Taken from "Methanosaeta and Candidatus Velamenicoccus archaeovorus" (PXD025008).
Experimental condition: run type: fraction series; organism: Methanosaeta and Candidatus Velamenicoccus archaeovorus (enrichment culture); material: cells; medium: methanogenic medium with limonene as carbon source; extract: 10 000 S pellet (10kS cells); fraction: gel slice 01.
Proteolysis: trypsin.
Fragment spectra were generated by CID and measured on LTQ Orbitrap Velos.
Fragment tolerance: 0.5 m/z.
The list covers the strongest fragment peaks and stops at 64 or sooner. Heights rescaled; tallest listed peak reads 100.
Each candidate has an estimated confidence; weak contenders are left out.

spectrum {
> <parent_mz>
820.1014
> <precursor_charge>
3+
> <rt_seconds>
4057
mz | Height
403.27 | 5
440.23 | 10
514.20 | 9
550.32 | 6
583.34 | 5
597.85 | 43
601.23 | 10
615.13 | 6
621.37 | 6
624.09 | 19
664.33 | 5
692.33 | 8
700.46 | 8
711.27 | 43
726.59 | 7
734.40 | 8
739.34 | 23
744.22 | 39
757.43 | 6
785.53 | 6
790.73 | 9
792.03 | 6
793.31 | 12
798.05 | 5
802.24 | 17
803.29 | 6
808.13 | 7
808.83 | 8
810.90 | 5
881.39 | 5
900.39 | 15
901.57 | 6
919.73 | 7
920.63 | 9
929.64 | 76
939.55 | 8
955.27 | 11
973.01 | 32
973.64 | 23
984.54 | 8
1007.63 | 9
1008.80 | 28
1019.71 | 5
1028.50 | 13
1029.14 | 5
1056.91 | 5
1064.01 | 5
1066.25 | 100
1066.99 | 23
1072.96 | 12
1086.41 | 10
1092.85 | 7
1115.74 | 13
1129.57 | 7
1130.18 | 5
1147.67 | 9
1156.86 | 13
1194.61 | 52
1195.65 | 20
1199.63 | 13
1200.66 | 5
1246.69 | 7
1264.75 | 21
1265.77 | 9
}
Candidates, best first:
* SILEASPLPVGTVPIYEAAM(ox)GAQK (confidence 99%)
Modified residues: oxidation on M20; Molecular formula: C110H180N26O35S; Calculated monoisotopic mass: 2457.2825 Da; Precursor mass error: -0.1 ppm; Cleavages seen: 14 of 23; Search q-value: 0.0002; Neutral mass: 2457.282 Da; Order taken from the database: S1-I2, P7-V10, G11-V13, P14-I15, Y16-E17, G21-A22
Fragment assignments:
mz,ion
929.64,y18^2
1194.61,y11
597.85,y11^2
973.01,y19^2
1008.80,y20^2
1264.75,b13
1195.65,y11 iso1
624.09,b13-18^2
1156.86,b23^2
1028.50,b20^2
1072.96,y21^2
955.27,b19^2
601.23,b6
514.20,b5
920.63,y18-18^2
1147.67,b23-18^2 or b12-18
1265.77,b13 iso1
1007.63,b10
984.54,y9
692.33,y7
919.73,b18^2
726.59,y14^2
1129.57,y22^2
1092.85,b22^2
1246.69,b13-18
550.32,y5
621.37,y6
403.27,y4
1019.71,b20-18^2